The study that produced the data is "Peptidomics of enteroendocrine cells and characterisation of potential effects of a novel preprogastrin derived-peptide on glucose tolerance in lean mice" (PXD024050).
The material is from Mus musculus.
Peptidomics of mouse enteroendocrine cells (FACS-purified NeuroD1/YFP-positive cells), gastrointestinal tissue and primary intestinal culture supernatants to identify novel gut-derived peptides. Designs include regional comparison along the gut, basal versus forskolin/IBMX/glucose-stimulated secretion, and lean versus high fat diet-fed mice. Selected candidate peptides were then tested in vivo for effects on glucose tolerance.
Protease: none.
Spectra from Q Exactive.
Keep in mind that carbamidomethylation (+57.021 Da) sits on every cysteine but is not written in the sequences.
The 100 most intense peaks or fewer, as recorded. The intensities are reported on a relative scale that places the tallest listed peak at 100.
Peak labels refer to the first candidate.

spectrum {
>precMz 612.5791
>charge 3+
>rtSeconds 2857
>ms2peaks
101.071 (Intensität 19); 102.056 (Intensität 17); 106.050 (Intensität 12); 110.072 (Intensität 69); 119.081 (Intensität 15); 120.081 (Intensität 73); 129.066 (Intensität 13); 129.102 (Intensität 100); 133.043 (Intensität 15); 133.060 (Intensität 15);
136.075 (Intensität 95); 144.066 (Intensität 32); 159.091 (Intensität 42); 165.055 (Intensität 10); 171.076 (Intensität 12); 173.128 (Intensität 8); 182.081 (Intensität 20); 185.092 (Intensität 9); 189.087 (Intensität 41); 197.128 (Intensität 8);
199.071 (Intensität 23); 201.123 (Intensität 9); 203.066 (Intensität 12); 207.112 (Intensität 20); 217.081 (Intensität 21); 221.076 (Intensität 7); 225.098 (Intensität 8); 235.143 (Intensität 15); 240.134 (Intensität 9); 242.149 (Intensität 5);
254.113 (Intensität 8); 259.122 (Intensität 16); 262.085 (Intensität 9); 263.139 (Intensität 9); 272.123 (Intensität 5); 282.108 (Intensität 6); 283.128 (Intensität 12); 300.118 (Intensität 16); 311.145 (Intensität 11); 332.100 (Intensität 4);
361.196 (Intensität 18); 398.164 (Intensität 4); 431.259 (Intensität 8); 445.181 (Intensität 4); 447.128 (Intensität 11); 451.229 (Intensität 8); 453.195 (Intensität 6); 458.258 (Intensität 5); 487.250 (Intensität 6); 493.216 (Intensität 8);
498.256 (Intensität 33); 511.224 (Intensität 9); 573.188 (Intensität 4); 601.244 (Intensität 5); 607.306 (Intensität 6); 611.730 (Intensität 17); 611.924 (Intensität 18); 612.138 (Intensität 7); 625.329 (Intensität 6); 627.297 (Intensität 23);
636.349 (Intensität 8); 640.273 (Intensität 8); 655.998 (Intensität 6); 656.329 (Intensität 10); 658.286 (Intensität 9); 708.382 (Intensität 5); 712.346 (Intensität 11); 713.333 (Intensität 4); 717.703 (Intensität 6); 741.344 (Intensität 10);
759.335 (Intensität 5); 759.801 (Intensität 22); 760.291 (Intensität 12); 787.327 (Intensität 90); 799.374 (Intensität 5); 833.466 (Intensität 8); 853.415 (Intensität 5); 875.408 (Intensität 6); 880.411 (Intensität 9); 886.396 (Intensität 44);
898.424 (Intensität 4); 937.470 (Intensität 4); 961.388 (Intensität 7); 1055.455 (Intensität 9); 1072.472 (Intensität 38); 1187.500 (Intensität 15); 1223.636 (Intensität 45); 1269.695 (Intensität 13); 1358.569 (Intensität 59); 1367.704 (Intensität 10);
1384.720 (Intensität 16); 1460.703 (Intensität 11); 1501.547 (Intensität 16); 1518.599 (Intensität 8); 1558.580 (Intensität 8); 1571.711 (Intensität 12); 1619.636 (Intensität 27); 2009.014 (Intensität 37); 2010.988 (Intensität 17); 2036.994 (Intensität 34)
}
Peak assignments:
y2+	361.196
y3+	498.256
y4+	627.297
y5+	787.327
y6+	886.396
y7+	1072.472
y8+	1187.500
y10+	1358.569
y11+	1518.599
y11++	759.801
y12+	1619.636
b2+	217.081
y7-NH3+	1055.455
b2-H2O+	199.071
b3-H2O+	300.118
a2+	189.087
int. CGN	332.100
int. CGND	447.128
immonium E	102.056
immonium H	110.072
immonium C(cam)	133.043
immonium W	159.091
Proposed peptides:
#1 DTTCGNDWVCEHRW, very high, 99%
PTMs: only the fixed ones; Theoretical neutral mass: 1834.7152 Da; Intensity explained: 37%; Bonds covered: 10 of 13; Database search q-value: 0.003; Precursor neutral mass: 1834.715 Da; Order taken from the database: D1-T2, G5-N6, R13-W14